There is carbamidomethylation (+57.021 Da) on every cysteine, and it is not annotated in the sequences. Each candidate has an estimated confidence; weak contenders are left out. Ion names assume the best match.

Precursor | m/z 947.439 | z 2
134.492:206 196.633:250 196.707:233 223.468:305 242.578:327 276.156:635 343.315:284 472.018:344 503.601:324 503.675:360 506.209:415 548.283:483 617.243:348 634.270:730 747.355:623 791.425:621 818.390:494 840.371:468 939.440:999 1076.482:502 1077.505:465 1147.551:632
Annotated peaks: y2 +EK = 276.156 | y4 +DD = 506.209 | y5 +Q = 634.270 | y6 +I = 747.355 | y7 +A = 818.390 | b9 = 840.371 | b10 +V = 939.440 | b11 +H = 1076.482 | y5-NH3 = 617.243
Candidate sequences:
1. AGNTTHSGNVHAIQDDEK	probable
Modifications: none | Chemical formula: C76H120N26O31 | Theoretical neutral mass: 1892.8613 Da | Matched intensity: 52% | Bond coverage: 7 of 17 | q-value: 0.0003 | Neutral mass: 1892.863 Da

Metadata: The protein sample was treated with trypsin for digestion. Frag. method: HCD.